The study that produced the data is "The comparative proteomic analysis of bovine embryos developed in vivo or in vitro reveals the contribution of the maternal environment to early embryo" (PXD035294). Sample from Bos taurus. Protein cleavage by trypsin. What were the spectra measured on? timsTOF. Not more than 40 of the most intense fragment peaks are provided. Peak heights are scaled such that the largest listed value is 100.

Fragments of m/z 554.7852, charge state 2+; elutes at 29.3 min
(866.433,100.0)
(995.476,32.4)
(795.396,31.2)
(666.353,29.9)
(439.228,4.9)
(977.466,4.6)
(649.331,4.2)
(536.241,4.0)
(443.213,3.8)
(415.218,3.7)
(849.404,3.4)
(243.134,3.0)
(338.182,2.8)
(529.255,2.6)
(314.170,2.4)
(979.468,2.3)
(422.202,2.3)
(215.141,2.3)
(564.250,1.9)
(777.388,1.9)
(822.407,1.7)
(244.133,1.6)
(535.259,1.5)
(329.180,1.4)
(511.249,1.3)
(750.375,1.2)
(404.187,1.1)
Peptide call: LEAEINTYR (very strong, 99%)
Mods: none
Molecular formula: C48H77N13O17
Calculated mass: 1107.5560 Da
Share of listed intensity explained: 95%
Cleavages seen: 6 of 8
Neutral mass: 1107.556 Da
Order taken from the database: I5-N6, Y8-R9
Fragment matches: 338.182 -> y2 +YR; 439.228 -> y3 +T; 666.353 -> y5 +IN; 795.396 -> y6 +E; 866.433 -> y7 +A; 995.476 -> y8 +E; 243.134 -> b2 +LE; 314.170 -> b3 +A; 443.213 -> b4 +E; 422.202 -> y3-NH3; 535.259 -> y4-H2O; 536.241 -> y4-NH3; 649.331 -> y5-NH3; 777.388 -> y6-H2O; 849.404 -> y7-NH3; 977.466 -> y8-H2O; 215.141 -> a2; 415.218 -> a4; 329.180 -> int INT